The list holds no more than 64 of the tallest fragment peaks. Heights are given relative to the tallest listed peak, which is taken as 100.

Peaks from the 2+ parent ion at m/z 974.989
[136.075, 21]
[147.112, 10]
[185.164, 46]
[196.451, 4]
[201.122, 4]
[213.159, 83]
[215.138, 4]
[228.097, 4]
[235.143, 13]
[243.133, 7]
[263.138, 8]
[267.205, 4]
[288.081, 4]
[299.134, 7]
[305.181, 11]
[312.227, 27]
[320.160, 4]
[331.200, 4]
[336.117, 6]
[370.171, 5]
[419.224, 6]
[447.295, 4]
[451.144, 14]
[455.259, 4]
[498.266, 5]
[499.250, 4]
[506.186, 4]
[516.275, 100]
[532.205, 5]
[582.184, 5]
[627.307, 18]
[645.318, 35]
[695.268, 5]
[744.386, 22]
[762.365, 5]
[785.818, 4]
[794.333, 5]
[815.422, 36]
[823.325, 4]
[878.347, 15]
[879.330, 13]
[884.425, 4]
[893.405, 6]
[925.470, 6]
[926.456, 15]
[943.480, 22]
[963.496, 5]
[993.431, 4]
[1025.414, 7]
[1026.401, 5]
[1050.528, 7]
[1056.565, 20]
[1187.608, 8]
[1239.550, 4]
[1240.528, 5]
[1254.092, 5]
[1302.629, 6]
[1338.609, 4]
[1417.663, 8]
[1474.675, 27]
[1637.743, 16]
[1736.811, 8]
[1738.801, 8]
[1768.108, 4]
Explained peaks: Imm-Y (136.075); y(1) (147.112); a(2) (185.164); y(2)-NH3 (201.122); b(2) (213.159); internal-VY-CO (235.143); internal-VY (263.138); internal-GDD (288.081); internal-PNS (299.134); y(3) (305.181); b(3) (312.227); internal-VYG (320.160); internal-YGD (336.117); internal-PNSA (370.171); y(4) (419.224); internal-YGDD (451.144); y(5)-H2O (498.266); y(5)-NH3 (499.250); y(5) (516.275); y(6)-H2O (627.307); y(6) (645.318); y(7) (744.386); b(7) (762.365); y(8) (815.422); b(8) (893.405); y(9)-H2O (925.470); y(9)-NH3 (926.456); y(9) (943.480); y(10) (1056.565); y(11) (1187.608); y(12) (1302.629); y(13) (1417.663); y(14) (1474.675); y(15) (1637.743); y(16) (1736.811)
Proposed peptides:
1) IVVYGDDMLQAVEPNSAK (99%)
Modifications: none
Chemical formula: C85H137N21O29S
Theoretical neutral mass: 1947.9612 Da
Share of listed intensity explained: 80%
Backbone bonds with an ion: 15 of 17
Protein: Deoxyribonuclease 1 like 4, tandem duplicate 1 (dnase1l4.1, A0A671UKQ4)
Order taken from the database: I1-V2, S16-A17

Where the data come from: Sample species: Sparus aurata. Conditions of this sample: material: skin mucus; treatment: repeated net-handling. Protease: trypsin. Tandem mass spectra were obtained on Q Exactive.